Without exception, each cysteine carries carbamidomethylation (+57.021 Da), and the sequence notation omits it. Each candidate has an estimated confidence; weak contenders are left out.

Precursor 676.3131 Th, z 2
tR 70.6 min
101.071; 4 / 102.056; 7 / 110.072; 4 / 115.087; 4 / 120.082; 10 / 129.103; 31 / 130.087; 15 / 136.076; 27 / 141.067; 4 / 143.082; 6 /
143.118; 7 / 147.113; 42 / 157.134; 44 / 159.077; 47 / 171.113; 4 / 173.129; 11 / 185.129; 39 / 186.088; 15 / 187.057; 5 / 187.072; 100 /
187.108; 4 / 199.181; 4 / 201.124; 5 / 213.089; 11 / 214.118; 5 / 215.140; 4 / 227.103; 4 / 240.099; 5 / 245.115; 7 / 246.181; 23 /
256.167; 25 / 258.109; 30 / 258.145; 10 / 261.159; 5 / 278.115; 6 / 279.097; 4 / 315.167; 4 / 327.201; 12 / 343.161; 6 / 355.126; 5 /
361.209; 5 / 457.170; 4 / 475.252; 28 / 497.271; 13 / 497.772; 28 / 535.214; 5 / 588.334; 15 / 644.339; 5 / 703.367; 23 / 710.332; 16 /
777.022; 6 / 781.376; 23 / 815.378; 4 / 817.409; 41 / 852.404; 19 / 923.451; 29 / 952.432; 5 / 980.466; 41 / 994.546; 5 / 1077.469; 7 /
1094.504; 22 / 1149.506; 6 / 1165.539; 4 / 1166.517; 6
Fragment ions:
* 115.087 = internal AA-CO
* 129.103 = y1-H2O+
* 130.087 = y1-NH3+
* 136.076 = immonium Y
* 143.082 = internal AA
* 147.113 = y1+
* 159.077 = a2+
* 186.088 = internal AN
* 187.072 = b2+
* 240.099 = b3-H2O+
* 246.181 = y2+
* 258.109 = b3+
* 278.115 = internal NY
* 343.161 = internal NDI
* 355.126 = b4-NH3+
* 361.209 = y3+
* 475.252 = y4+
* 535.214 = b5+
* 588.334 = y5+
* 703.367 = y6+
* 817.409 = y7+
* 980.466 = y8+
* 1077.469 = y9-NH3+
* 1094.504 = y9+
* 1165.539 = y10+
ID: DAANYNDINDVK (prob. 0.99)
PTMs: none; Molecular formula: C56H86N16O23; Theoretical neutral mass: 1350.6052 Da; Precursor mass error: +4.8 ppm; Intensity explained: 57%; Residues the ladder does not order: D1-A2

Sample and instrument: Sample source (organism): Homo sapiens. Sample details: material: colorectal tissue, microdissected cells (FFPE); clinical group: adenoma. Precursors were fragmented using HCD.